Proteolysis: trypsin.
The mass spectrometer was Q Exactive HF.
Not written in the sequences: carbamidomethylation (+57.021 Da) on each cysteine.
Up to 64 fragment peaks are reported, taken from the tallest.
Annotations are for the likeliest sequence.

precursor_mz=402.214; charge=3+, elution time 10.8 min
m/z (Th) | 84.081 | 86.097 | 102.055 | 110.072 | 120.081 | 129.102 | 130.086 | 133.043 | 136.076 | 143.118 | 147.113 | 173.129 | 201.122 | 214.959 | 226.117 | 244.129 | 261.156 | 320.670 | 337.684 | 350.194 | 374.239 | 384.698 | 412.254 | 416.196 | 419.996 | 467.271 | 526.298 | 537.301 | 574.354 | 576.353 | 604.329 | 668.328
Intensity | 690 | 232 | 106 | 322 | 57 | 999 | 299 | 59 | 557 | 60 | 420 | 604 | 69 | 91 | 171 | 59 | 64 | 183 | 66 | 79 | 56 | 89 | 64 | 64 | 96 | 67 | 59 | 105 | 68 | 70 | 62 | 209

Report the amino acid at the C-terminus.
K, that is, lysine.

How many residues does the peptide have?
Peptide length = 9 residues.

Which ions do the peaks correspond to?
ion	m/z
y1 +K	147.113
y2 +N	261.156
y3 +I	374.239
y4 +Y	537.301
y5++ +H	337.684
b5	668.328
b6++ +Y	416.196
y1-H2O	129.102
y1-NH3	130.086
y2-NH3	244.129
b4-CH4SO	467.271
b5-CH4SO	604.329
K-NH3 immonium	84.081
L/I immonium	86.097
H immonium	110.072
Y immonium	136.076

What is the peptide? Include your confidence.
RLM[+15.9949]NHYINK (confidence 0.99)

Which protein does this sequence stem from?
Protein Z-dependent protease inhibitor (SERPINA10, Q9UK55), residues 203 to 211.

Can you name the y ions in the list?
y1, y2, y3, y4 and y5.

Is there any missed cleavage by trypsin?
1; cleavage was missed after R1.